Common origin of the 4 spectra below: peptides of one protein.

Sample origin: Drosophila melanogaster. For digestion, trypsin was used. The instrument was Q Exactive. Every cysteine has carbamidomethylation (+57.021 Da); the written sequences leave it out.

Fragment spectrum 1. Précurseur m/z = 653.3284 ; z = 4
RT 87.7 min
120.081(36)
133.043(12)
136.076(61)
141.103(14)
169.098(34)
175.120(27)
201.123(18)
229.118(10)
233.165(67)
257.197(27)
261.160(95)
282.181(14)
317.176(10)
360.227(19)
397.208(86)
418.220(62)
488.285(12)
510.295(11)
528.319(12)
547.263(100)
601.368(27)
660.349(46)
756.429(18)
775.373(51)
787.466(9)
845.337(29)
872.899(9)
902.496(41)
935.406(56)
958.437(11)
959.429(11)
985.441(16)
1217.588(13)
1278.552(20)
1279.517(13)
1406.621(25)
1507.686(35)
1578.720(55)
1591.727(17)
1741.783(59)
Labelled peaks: 175.120 [y1] | 418.220 [y3] | 547.263 [y4] | 660.349 [y5] | 775.373 [y6] | 935.406 [y7] | 1278.552 [y10] | 1507.686 [y12] | 1578.720 [y13] | 1741.783 [y14] | 261.160 [b2] | 360.227 [b3] | 528.319 [b5] | 756.429 [b7] | 233.165 [a2] | 141.103 [internal PA-28] | 169.098 [internal PA] | 201.123 [internal ID-28] | 229.118 [internal ID] | 282.181 [internal PAI] | 397.208 [internal PAID] | 510.295 [internal PAIDL] | 120.081 [imm. F] | 133.043 [imm. C(cam)] | 136.076 [imm. Y]
Best candidate: IFVPAIDLYATKDEVCDIEGWR
ID confidence: 99%
Not ruled out: n/a
Looks chimeric with: GHYTEGAELVDSVLDVVR/3 at m/z 653.67, with 488.285 [y4] | 601.368 [y5] | 787.466 [y7] | 902.496 [y8]

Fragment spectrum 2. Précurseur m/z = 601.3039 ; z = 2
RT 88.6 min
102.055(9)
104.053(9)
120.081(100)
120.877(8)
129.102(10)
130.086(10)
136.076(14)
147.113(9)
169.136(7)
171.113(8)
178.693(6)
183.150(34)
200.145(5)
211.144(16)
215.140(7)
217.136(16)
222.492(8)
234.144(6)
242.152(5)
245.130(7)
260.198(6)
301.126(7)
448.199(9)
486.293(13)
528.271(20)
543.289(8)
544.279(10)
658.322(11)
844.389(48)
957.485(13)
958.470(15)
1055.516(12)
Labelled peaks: 147.113 [y1] | 234.144 [y2] | 544.279 [y4] | 844.389 [y6] | 957.485 [y7] | 245.130 [b2] | 658.322 [b5] | 1055.516 [b8] | 129.102 [y1-18] | 130.086 [y1-17] | 217.136 [a2] | 183.150 [internal PL-28] | 211.144 [internal PL] | 448.199 [internal WNF] | 120.081 [imm. F] | 136.076 [imm. Y]
Best candidate: FPLWNFYSK
ID confidence: 99%
Not ruled out: n/a

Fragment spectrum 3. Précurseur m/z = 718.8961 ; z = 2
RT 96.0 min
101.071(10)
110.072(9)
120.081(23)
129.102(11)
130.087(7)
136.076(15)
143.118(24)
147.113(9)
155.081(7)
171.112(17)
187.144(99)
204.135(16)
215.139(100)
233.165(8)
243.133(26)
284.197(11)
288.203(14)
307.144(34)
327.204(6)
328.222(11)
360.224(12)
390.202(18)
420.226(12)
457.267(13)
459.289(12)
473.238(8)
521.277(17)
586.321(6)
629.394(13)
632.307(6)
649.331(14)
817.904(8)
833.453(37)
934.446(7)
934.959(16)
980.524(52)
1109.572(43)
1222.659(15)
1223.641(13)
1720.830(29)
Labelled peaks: 147.113 [y1] | 307.144 [y2] | 420.226 [y3] | 521.277 [y4] | 649.331 [y5] | 833.453 [y7] | 980.524 [y8] | 1109.572 [y9] | 1222.659 [y10] | 215.139 [b2] | 328.222 [b3] | 457.267 [b4] | 129.102 [y1-18] | 130.087 [y1-17] | 632.307 [y5-17] | 586.321 [b5-18] | 187.144 [a2] | 243.133 [internal IE] | 390.202 [internal IEF] | 101.071 [imm. Q] | 120.081 [imm. F]
Best candidate: TLIEFIAQTICK
ID confidence: 99%
Not ruled out: n/a

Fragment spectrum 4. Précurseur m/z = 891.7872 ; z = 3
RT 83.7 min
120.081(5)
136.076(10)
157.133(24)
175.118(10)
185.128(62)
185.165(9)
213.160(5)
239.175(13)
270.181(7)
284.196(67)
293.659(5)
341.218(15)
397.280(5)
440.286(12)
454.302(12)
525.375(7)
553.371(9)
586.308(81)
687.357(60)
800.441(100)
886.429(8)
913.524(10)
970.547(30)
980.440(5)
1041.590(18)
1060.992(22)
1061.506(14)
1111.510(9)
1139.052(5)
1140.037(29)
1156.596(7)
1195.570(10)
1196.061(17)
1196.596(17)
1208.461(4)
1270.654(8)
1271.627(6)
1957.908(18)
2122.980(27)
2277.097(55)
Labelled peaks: 175.118 [y1] | 586.308 [y5] | 293.659 [y5^2] | 687.357 [y6] | 800.441 [y7] | 913.524 [y8] | 970.547 [y9] | 1041.590 [y10] | 1156.596 [y11] | 1270.654 [y12] | 886.429 [y16^2] | 1957.908 [y18] | 1060.992 [y19^2] | 2277.097 [y21] | 1139.052 [y21^2] | 1195.570 [y22^2] | 185.128 [b2] | 284.196 [b3] | 397.280 [b4] | 454.302 [b5] | 553.371 [b6] | 157.133 [a2] | 525.375 [a6] | 185.165 [internal LV-28] | 213.160 [internal LV] | 270.181 [internal VIG] | 136.076 [imm. Y] | 1196.061 [y22^2 13C]
Best candidate: ALVIGVYADEEDKNDAGILTPAGWR
ID confidence: 99%
Not ruled out: n/a

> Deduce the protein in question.
Cytosol aminopeptidase (S-Lap1, Q9VSM6).

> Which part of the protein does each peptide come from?
ALVIGVYADEEDKNDAGILTPAGWR (55-79), IFVPAIDLYATKDEVCDIEGWR (198-219), FPLWNFYSK (461-469), TLIEFIAQTICK (536-547).

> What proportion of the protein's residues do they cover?
The peptides include 68 of the 555 residues of the protein (12%).